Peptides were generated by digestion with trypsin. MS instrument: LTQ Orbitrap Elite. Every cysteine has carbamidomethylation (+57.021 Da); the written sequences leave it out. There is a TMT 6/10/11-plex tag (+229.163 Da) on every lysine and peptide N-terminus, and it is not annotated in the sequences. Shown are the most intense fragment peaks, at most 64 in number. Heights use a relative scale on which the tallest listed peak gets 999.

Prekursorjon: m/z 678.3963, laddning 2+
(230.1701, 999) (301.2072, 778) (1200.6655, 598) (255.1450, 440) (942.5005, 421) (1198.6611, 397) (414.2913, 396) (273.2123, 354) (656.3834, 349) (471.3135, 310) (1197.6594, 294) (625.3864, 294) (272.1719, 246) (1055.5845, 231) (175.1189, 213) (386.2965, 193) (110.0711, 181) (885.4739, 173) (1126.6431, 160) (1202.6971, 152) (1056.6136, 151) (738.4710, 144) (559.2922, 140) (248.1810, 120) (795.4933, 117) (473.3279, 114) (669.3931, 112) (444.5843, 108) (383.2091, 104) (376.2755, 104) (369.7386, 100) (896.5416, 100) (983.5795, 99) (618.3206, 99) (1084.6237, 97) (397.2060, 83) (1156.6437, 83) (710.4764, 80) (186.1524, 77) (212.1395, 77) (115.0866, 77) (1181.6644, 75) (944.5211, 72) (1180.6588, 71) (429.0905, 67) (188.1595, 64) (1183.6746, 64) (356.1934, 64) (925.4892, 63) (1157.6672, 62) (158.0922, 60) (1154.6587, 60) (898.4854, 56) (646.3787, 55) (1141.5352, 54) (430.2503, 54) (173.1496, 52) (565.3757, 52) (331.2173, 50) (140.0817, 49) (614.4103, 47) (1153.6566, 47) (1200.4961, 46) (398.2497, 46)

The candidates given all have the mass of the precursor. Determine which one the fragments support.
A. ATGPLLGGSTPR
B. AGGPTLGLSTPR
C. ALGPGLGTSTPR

Answer: C
Tally of matched b and y ions: 8 for A, 8 for B and 16 for C.

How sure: 0.99
Ions assigned: y1-NH3+ = 158.0922, y1+ = 175.1189, cleaved tag = 230.1701, y2-NH3+ = 255.1450, y2+ = 272.1719, a1+ = 273.2123, b1+ = 301.2072, y3-NH3+ = 356.1934, a2+ = 386.2965, b2+ = 414.2913, b3+ = 471.3135, y6+ = 618.3206, b5+ = 625.3864, precursor-H2O++ = 669.3931, a6+ = 710.4764, b6+ = 738.4710, b7+ = 795.4933, y9+ = 885.4739, b8+ = 896.5416, y10+ = 942.5005, b9+ = 983.5795, y11+ = 1055.5845, b10+ = 1084.6237, b11+ = 1181.6644